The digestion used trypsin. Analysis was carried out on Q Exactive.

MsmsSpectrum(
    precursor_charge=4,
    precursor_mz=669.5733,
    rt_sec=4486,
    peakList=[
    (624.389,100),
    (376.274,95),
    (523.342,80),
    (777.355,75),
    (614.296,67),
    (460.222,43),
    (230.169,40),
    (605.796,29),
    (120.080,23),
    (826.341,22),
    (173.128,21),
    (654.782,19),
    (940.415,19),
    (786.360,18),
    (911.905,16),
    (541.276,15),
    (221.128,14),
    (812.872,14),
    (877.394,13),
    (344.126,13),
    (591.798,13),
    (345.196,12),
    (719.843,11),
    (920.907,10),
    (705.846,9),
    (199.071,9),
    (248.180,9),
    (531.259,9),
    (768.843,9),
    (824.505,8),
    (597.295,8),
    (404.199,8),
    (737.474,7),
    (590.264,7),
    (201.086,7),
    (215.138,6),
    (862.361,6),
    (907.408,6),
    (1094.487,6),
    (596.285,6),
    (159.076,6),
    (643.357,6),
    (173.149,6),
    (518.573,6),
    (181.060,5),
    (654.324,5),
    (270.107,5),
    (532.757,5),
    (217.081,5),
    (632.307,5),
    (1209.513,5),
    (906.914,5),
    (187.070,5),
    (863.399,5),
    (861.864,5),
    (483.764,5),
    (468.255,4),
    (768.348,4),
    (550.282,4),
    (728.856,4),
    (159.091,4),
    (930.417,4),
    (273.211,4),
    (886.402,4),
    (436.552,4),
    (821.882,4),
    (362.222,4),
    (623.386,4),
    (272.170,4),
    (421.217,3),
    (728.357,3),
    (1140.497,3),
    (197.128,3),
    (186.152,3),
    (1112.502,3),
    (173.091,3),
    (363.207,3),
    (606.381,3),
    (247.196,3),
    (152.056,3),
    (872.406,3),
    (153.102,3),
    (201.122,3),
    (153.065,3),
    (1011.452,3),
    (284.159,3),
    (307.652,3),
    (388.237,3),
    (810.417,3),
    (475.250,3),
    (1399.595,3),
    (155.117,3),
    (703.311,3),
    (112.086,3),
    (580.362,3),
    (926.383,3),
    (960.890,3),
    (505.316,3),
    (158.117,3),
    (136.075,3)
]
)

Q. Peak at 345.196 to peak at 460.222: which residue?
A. The peaks are 115.026 apart, matching aspartate (D) with residue mass 115.027.

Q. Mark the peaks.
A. 376.274 is y1+, 523.342 is y2+, 624.389 is y3+, 737.474 is y4+, 824.505 is y5+, 345.196 is b1+, 460.222 is b2+, 531.259 is b3+, 590.264 is b8++, 654.782 is b9++, 703.311 is b10++, 826.341 is b12++, 861.864 is b13++, 926.383 is b14++, 606.381 is y3-H2O+, 614.296 is b4-H3PO4+, 810.417 is b6-H3PO4+, 483.764 is b7-H3PO4++, 541.276 is b8-H3PO4++, 605.796 is b9-H3PO4++, 654.324 is b10-H3PO4++, 719.843 is b11-H3PO4++, 777.355 is b12-H3PO4++, 812.872 is b13-H3PO4++, 877.394 is b14-H3PO4++, 920.907 is b15-H3PO4++, 960.890 is b15-H2O++, 159.076 is internal DA-CO, 173.091 is internal AE-CO, 173.128 is internal SI-CO, 187.070 is internal DA, 197.128 is internal PV, 199.071 is internal ES-H2O, 201.086 is internal AE, 201.122 is internal SI, 215.138 is internal IT, 217.081 is internal ES, 344.126 is internal PMD, 468.255 is internal PVRD, 597.295 is internal PVRDE, 112.086 is imm(R-NH3), 120.080 is imm(F), 230.169 is intact tag, 862.361 is b13++ M+1

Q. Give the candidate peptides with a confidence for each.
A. {"(tmt)-DDAT(ph)PVRDEPMDAESITFK(tmt)": 0.99}

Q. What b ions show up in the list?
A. b1, b2, b3, b8, b9, b10, b12, b13 and b14.

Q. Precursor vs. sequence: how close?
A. That is an error of +1.4 ppm, since the calculated m/z is 669.5724.